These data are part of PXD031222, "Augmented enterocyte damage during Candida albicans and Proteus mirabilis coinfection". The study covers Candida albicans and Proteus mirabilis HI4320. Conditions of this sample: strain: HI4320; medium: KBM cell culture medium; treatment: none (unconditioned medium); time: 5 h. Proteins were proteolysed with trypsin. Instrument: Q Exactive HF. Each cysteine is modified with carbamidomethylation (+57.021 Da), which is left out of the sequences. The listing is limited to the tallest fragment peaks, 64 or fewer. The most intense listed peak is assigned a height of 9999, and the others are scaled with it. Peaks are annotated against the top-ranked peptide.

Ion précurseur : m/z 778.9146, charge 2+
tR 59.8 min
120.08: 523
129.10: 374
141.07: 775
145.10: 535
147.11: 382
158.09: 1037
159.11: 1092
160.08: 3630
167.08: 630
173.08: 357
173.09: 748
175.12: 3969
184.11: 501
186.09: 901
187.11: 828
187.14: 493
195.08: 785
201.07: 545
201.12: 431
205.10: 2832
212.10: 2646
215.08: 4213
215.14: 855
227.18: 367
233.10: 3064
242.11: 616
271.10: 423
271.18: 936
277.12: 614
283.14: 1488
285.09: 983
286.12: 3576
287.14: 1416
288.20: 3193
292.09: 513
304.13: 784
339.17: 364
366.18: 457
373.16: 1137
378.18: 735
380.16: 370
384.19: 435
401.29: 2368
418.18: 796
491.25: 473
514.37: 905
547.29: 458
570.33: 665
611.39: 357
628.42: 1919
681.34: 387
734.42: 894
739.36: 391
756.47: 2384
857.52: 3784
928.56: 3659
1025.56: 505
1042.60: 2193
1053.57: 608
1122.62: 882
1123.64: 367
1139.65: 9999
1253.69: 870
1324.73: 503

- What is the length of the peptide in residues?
  A total of 14 residues.

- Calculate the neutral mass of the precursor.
  It is 1555.815 Da, since (m/z − 1.00728) × 2 gives that value.

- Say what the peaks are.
  y1 175.12, y2 288.20, y3 401.29, y4 514.37, y5 628.42, y6 756.47, y7 857.52, y8 928.56, y9 1042.60, y10 1139.65, y10(2+) 570.33, y11 1253.69, y12 1324.73, b2 233.10, b3 304.13, b4 418.18, y1-17 158.09, y2-17 271.18, y5-17 611.39, y10-17 1122.62, b2-18 215.08, b3-18 286.12, a2 205.10, int TA-28 145.10, int TA 173.09, int NP-28 184.11, int AN 186.09, int NP 212.10, int II 227.18, int ANP 283.14, int TAN 287.14, int TANP 384.19

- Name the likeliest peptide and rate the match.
  MTANPNATQNIIIR
Conf.: high

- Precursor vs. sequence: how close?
  Compared with the calculated m/z (778.9143), the error amounts to +0.4 ppm.